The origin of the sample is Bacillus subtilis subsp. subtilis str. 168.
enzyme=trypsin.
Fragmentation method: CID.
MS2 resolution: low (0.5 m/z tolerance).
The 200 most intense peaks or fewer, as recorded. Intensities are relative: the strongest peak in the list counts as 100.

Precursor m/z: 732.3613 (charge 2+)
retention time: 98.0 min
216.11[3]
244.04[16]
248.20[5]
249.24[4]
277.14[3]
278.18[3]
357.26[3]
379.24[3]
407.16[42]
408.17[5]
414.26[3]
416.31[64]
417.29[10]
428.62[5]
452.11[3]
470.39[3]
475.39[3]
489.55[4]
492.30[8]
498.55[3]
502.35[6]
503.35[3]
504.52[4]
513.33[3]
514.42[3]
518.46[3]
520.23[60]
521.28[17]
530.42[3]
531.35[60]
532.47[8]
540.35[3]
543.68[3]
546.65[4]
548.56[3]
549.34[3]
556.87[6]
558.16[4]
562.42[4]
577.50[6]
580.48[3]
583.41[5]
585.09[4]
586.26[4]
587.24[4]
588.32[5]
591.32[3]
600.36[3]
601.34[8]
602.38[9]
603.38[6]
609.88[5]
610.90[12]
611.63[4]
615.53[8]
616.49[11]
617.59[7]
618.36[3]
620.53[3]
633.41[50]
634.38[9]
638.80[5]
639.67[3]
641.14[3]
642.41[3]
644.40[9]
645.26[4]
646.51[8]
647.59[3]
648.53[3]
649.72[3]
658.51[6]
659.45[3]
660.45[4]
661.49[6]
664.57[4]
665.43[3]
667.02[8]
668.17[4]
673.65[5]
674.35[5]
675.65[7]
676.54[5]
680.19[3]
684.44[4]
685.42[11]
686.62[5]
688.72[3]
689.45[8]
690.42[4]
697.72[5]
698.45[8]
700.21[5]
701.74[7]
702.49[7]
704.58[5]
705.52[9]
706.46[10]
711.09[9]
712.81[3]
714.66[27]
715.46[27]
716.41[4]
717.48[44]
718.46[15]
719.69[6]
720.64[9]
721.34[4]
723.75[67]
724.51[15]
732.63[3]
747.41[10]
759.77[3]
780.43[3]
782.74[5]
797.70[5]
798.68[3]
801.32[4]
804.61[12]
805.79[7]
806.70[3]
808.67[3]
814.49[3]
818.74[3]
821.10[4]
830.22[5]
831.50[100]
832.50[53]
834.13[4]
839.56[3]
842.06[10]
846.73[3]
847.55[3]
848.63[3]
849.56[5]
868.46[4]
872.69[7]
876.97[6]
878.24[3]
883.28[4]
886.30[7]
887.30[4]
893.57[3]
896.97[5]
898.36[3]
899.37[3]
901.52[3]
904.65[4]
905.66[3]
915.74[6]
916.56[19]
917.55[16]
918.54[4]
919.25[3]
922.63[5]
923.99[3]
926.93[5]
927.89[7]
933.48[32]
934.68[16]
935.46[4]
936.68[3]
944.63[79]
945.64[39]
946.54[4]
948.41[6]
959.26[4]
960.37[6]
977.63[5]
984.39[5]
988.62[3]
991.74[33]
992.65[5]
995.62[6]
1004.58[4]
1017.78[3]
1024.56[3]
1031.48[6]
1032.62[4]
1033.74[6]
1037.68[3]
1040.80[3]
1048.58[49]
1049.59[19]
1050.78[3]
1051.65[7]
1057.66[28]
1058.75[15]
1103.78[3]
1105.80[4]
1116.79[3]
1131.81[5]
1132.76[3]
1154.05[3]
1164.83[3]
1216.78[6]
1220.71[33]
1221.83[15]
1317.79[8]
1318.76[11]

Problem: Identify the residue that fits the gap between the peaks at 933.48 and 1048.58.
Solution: Subtraction gives 115.10, which matches the residue mass of aspartate (D) (115.03).

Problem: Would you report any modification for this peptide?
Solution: Yes - carbamidomethylation on the N-terminus.

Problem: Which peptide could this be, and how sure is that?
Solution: [Carbamidomethyl]-GEYIINWDPATK
Reliability: probable, 85%

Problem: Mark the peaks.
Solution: 244.04 (b2+); 248.20 (y2+); 379.24 (a3+); 407.16 (b3+); 408.17 (b3+ isotope); 416.31 (y4+); 417.29 (y4+ isotope); 492.30 (a4+); 502.35 (b4-H2O+); 520.23 (b4+); 521.28 (b4+ isotope); 531.35 (y5+); 532.47 (y5+ isotope); 610.90 (y10++); 633.41 (b5+); 634.38 (b5+ isotope); 717.48 (y6+); 718.46 (y6+ isotope); 723.75 (prec-H2O++); 747.41 (b6+); 831.50 (y7+); 832.50 (y7+ isotope); 916.56 (b7-NH3+); 933.48 (b7+); 934.68 (b7+ isotope); 944.63 (y8+); 945.64 (y8+ isotope); 1031.48 (b8-NH3+); 1032.62 (b8-NH3+ isotope); 1048.58 (b8+); 1049.59 (b8+ isotope); 1057.66 (y9+); 1058.75 (y9+ isotope); 1220.71 (y10+); 1221.83 (y10+ isotope); 1317.79 (b11+)

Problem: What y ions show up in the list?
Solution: y2, y4, y5, y6, y7, y8, y9 and y10.

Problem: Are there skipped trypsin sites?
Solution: Missed cleavages: none.